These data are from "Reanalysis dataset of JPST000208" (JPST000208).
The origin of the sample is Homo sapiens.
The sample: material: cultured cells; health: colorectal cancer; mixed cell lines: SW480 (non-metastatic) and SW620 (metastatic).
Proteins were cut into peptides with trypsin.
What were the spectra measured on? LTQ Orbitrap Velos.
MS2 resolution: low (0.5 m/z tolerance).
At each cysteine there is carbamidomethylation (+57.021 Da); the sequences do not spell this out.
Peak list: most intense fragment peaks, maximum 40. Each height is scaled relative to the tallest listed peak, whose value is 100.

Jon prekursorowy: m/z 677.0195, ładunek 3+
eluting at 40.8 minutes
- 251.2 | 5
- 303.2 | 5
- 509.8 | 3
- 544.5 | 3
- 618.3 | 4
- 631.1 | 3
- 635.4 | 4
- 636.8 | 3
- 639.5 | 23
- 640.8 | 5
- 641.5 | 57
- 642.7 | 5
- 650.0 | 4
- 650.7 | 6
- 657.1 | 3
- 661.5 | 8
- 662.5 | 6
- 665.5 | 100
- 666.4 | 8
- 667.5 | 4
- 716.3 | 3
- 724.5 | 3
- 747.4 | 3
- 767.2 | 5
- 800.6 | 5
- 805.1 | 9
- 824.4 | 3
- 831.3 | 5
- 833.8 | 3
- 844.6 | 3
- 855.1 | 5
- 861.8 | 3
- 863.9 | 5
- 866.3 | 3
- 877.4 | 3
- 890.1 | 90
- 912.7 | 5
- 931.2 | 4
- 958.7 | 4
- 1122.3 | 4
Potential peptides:
1. LHGLDEEAEQKLFSEKR (prob. 99%)
Modifications: none | Elemental formula: C88H141N25O30 | Intensity explained: 60% | Protein: DNA replication licensing factor MCM4 (MCM4, P33991) | Protein positions: 429-445 | Taxon: Homo sapiens | Measured neutral mass: 2028.037 Da
Explained peaks:
- 303.2: y2
- 666.4: y5
- 618.3: y10^2
- 805.1: y13^2
- 890.1: y15^2
- 958.7: y16^2
- 639.5: y16^3
- 251.2: b2
- 665.5: b6
- 863.9: b15^2
- 667.5: y5+i